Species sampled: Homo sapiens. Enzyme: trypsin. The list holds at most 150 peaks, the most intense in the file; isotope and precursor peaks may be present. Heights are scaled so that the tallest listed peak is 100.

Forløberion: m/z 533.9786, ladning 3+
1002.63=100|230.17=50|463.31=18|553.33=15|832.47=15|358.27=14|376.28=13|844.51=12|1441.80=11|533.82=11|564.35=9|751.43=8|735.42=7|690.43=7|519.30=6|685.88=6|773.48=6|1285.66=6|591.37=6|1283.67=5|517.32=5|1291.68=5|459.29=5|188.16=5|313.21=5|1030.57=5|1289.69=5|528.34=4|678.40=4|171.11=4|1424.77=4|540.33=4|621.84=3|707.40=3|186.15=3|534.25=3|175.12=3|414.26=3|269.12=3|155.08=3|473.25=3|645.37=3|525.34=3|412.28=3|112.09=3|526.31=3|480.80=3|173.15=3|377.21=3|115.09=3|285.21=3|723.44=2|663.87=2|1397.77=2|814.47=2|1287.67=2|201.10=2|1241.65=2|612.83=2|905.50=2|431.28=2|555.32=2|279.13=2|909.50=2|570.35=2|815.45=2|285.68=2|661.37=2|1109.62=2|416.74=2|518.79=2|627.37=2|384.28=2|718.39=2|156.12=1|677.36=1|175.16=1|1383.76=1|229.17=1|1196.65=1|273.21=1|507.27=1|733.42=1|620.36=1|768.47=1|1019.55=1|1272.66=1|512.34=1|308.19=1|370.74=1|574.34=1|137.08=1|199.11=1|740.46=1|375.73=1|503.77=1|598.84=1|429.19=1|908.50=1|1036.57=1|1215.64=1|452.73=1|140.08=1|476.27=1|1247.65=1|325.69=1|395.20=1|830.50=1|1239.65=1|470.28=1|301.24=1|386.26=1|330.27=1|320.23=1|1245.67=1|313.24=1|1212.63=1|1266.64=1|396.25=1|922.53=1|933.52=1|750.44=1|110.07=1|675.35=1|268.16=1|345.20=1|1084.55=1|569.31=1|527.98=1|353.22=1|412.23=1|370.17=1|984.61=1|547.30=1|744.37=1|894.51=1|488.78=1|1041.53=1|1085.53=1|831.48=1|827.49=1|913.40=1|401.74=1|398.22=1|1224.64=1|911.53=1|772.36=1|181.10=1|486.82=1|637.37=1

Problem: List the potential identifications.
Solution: [+229.1629]-PSRPTPGNTSK[+229.1629]
P(correct): 99%

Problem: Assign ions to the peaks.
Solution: 376.28 y1+, 463.31 y2+, 564.35 y3+, 678.40 y4+, 735.42 y5+, 832.47 y6+, 416.74 y6++, 933.52 y7+, 1030.57 y8+, 414.26 b2+, 570.35 b3+, 285.68 b3++, 922.53 b7+, 1036.57 b8+, 518.79 b8++, 569.31 b9++, 1224.64 b10+, 612.83 b10++, 358.27 y1-H2O+, 661.37 y4-NH3+, 718.39 y5-NH3+, 814.47 y6-H2O+, 815.45 y6-NH3+, 507.27 y8-NH3++, 396.25 b2-H2O+, 553.33 b3-NH3+, 325.69 b4-NH3++, 750.44 b5-H2O+, 751.43 b5-NH3+, 375.73 b5-H2O++, 905.50 b7-NH3+, 1019.55 b8-NH3+, 386.26 a2+, 1196.65 a10+, 527.98 precursor-H2O+++, 269.12 int PGN, 370.17 int TPGN, 112.09 R-NH3 immonium, 230.17 intact tag

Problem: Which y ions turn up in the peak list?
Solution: y1, y2, y3, y4, y5, y6, y7 and y8.

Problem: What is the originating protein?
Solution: Mitogen-activated protein kinase kinase kinase 1 (MAP3K1, Q13233), residues 1062 to 1072.

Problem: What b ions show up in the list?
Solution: b2, b3, b7, b8, b9 and b10.

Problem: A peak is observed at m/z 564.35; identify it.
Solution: m/z 564.35 is assigned as y3+, that is, the last 3 residues (TSK), charge 1+.